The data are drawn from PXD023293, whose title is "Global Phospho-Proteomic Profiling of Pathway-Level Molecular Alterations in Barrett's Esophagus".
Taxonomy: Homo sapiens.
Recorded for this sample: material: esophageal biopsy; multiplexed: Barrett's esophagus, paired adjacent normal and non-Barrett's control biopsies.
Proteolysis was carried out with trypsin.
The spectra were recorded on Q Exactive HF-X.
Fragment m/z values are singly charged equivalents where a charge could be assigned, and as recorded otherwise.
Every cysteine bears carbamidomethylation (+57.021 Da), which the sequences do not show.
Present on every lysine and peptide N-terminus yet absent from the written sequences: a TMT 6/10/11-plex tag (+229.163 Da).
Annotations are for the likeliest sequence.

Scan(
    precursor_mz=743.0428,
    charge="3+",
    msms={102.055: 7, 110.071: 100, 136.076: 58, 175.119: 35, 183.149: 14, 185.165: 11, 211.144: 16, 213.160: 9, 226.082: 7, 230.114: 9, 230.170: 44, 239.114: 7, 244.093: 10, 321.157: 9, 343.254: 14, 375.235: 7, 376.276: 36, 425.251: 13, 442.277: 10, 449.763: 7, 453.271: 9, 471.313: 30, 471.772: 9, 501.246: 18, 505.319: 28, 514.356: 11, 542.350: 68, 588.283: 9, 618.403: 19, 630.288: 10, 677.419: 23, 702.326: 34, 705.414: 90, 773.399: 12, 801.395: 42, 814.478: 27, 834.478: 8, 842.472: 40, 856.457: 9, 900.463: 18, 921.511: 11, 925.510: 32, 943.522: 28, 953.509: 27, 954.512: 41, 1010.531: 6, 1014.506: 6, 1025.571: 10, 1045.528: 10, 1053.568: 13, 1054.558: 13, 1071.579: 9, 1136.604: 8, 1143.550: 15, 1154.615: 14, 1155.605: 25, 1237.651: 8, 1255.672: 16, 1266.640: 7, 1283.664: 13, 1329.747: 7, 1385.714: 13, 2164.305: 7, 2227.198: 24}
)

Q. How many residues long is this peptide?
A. 15 residues.

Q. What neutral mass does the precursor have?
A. Take the m/z, subtract 1.00728, multiply what remains by 3, and you get 2226.107 Da.

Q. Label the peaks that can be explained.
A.
ion	m/z
y(1) +K	376.276
y(2) +E	505.319
y(3) +L	618.403
y(5) +SE	834.478
y(6) +S	921.511
b(3) +DNE	588.283
b(4) +N	702.326
b(5) +V	801.395
b(6) +V	900.463
b(7) +N	1014.506
b(8) +E	1143.550
a(5)	773.399
Imm-E	102.055
Imm-Y	136.076
cleaved tag	230.170

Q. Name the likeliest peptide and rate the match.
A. DNENVVNEYSSELEK
Est. probability: 0.99

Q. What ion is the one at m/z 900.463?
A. For m/z 900.463, the assignment is b(6): the first 6 residues (DNENVV), charge 1+.